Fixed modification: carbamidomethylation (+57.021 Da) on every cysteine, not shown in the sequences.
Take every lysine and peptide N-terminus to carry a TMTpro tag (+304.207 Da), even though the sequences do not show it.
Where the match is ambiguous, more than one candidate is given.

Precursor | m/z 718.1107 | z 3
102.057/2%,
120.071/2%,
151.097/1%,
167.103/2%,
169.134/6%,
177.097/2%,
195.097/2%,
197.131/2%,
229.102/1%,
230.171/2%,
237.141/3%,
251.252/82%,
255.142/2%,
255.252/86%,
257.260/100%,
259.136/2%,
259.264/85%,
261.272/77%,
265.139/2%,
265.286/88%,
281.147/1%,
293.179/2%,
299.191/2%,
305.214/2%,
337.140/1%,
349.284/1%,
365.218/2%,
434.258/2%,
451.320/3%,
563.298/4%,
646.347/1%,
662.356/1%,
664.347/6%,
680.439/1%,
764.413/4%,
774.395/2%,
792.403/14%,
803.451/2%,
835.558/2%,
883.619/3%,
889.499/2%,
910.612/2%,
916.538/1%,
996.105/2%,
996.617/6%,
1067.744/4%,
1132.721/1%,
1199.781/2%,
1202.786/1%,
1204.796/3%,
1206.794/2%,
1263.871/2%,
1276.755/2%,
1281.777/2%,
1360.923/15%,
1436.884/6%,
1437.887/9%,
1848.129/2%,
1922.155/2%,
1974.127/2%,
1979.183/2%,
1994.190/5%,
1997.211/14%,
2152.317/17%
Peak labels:
y1: 451.320
y2: 883.619
y4: 1067.744
y6: 1263.871
y7: 1360.923
b1: 434.258
b2: 563.298
b3: 664.347
b4: 792.403
b3-H2O: 646.347
b4-H2O: 774.395
a4: 764.413
precursor: 2152.317
intact tag: 305.214
Proposed sequence: EETQPPVALKK (very likely)
PTMs: only the fixed ones | Monoisotopic mass: 2151.3085 Da | Error: +0.8 ppm | Backbone bonds with an ion: 8 of 10 | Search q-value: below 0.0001 | Order not shown by the fragments: P6-V7, A8-L9

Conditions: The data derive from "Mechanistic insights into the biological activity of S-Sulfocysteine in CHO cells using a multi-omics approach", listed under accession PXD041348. This one is from Cricetulus griseus. The sample: run type: fraction series; strain: CHO-K1 GS; material: cells; extract: tryptic peptides, high pH reversed-phase fraction; fraction: fraction 3. The protease here was trypsin. Analysis was carried out on timsTOF Pro.